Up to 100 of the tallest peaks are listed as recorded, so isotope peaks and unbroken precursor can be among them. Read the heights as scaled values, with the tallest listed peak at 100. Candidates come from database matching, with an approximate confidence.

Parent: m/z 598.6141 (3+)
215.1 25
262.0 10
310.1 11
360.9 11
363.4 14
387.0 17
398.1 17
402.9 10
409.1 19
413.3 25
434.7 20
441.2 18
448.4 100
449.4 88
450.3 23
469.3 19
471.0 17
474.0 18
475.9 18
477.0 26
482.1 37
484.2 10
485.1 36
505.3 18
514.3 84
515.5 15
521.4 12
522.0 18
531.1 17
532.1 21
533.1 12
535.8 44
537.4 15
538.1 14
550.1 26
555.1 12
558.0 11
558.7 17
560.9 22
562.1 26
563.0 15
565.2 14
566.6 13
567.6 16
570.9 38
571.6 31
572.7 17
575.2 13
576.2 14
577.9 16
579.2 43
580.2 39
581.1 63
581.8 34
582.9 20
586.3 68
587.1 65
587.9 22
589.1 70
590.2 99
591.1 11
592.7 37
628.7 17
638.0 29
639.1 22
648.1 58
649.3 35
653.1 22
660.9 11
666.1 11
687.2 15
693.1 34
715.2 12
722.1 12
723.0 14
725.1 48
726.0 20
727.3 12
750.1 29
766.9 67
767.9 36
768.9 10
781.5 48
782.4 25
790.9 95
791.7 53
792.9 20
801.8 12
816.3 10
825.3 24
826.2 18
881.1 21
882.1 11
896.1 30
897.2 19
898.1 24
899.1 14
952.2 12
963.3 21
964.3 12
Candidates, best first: {"AIHTAPAYAMNDEFSR": "almost certain"}
Modified residues: none; Monoisotopic mass: 1792.8203 Da; Error: +0.1 ppm; Share of listed intensity explained: 15%; Bond coverage: 6 of 15; Precursor neutral mass: 1792.820 Da
Identified fragments: 262.0 -> y2 | 409.1 -> y3 | 538.1 -> y4 | 653.1 -> y5 | 485.1 -> y8²⁺ | 825.3 -> b8 | 413.3 -> b8²⁺ | 514.3 -> b10²⁺ | 571.6 -> b11²⁺ | 693.1 -> b13²⁺ | 766.9 -> b14²⁺ | 592.7 -> parent-H2O³⁺

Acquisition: Enzyme used for proteolysis: trypsin. Fragmentation method: CID. Fragment m/z values are accurate only to about 0.5.